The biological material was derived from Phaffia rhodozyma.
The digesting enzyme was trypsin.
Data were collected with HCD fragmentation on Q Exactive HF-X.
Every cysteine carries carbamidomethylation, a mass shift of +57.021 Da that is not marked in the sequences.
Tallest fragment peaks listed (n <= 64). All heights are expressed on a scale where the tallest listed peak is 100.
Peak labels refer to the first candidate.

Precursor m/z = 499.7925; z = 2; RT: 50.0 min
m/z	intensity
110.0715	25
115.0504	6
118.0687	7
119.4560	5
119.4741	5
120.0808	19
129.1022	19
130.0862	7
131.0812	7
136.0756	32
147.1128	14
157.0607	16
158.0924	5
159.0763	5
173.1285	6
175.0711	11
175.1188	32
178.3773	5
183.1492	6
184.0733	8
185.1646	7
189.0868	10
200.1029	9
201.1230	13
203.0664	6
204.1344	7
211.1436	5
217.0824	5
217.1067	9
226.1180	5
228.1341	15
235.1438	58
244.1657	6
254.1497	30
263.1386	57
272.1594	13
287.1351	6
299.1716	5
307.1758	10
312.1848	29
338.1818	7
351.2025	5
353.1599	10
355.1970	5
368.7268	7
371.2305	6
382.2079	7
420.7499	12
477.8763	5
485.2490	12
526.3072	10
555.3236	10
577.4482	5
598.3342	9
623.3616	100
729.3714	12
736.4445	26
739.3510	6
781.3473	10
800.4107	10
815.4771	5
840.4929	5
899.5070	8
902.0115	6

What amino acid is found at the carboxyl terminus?
Residue: arginine (R).

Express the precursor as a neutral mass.
The value is 997.570 Da, the product of (m/z − 1.00728) and 2.

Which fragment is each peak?
y1 +R = 175.1188, y4 +TIH = 526.3072, y5 +P = 623.3616, y5++ = 312.1848, y6 +L = 736.4445, y6++ = 368.7268, y7 +Y = 899.5070, b2 +VY = 263.1386, y1-NH3 = 158.0924, a2 = 235.1438, LP-CO internal = 183.1492, LP internal = 211.1436, immonium H = 110.0715, immonium Y = 136.0756

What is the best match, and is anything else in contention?
VYLPTIHR, probability 99%

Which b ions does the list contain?
b2.

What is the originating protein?
Caleosin (A0A0F7SIC3), residues 134 to 141.